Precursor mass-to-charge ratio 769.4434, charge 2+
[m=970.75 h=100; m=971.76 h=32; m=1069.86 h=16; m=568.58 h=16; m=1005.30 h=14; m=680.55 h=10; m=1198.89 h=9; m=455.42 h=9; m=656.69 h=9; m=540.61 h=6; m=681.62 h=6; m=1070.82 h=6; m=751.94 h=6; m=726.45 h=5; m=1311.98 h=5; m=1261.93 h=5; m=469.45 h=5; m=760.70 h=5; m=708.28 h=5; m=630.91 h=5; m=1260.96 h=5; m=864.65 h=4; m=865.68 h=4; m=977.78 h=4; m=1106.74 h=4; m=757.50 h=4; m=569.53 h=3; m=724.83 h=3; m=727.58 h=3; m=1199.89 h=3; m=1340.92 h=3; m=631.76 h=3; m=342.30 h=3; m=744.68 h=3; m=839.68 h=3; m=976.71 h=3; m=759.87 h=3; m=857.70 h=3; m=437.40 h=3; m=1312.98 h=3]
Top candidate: ILLEVPEDVLIER
Posterior probability: 99%
Elemental formula: C70H120N16O22
Calculated mass: 1536.8763 Da
Precursor error: -2.6 ppm
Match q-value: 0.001
Measured neutral mass: 1536.872 Da
Termini: one end was not made by the enzyme
Residues whose order the peaks leave open: D8-R13
Fragment matches: y(8) 970.75 | y(8)+i 971.76 | y(9) 1069.86 | b(5) 568.58 | y(10) 1198.89 | y(11)^2 656.69 | a(5) 540.61 | y(9)+i 1070.82 | y(11) 1311.98 | b(4) 469.45 | parent-H2O^2 760.70 | b(5)+i 569.53 | y(10)+i 1199.89 | y(6) 744.68 | y(7)^2 437.40 | y(11)+i 1312.98

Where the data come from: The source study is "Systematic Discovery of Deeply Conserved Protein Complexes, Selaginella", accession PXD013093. In terms of species, the sample is from Selaginella moellendorffii. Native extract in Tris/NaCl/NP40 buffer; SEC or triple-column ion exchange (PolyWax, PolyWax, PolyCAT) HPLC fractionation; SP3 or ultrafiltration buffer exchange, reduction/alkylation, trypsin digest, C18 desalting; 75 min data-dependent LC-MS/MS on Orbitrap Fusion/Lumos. The sample: run type: fraction series; material: green tissue; extract: native protein extract, size exclusion chromatography; fraction: SEC fraction 23. Digestion enzyme: trypsin. The mass spectrometer used for acquisition was Orbitrap Fusion Lumos. Fragment masses are of low resolution, good to about 0.5 m/z.